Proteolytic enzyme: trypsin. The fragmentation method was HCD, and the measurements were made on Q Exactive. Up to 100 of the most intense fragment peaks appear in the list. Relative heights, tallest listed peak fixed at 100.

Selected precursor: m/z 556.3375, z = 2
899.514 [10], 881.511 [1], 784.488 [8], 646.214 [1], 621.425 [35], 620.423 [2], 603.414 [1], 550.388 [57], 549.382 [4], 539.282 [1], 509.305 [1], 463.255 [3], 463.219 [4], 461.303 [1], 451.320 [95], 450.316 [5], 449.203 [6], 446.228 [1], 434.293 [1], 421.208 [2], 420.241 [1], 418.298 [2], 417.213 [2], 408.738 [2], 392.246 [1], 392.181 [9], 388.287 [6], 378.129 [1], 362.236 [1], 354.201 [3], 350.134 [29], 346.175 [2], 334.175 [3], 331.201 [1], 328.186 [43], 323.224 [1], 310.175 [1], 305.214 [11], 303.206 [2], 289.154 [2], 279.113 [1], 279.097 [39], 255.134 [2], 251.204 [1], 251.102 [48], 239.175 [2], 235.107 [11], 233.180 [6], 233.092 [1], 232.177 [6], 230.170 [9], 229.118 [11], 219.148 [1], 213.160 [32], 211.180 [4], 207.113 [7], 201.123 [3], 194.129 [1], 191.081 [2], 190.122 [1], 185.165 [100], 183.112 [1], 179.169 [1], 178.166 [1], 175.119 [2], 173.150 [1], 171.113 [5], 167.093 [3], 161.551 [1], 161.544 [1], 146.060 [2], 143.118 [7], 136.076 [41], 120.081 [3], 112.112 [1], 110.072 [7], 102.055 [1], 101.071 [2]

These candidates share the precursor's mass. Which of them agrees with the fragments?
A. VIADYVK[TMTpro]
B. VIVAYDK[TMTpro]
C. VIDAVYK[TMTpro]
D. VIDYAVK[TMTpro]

D fits best.

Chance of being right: 95%
Fragment assignments: 136.076: imm. Y | 143.118: internal-AV-CO | 171.113: internal-AV | 185.165: a2 | 201.123: internal-ID-CO | 207.113: internal-YA-CO | 213.160: b2 | 229.118: internal-ID | 235.107: internal-YA | 251.102: internal-DY-CO | 279.097: internal-DY | 305.214: whole tag | 310.175: b3-H2O | 328.186: b3 | 334.175: internal-YAV | 350.134: internal-DYA | 392.181: internal-IDY | 434.293: y1-NH3 | 449.203: internal-DYAV | 451.320: y1 | 463.219: internal-IDYA | 550.388: y2 | 603.414: y3-H2O | 621.425: y3 | 784.488: y4 | 881.511: y5-H2O | 899.514: y5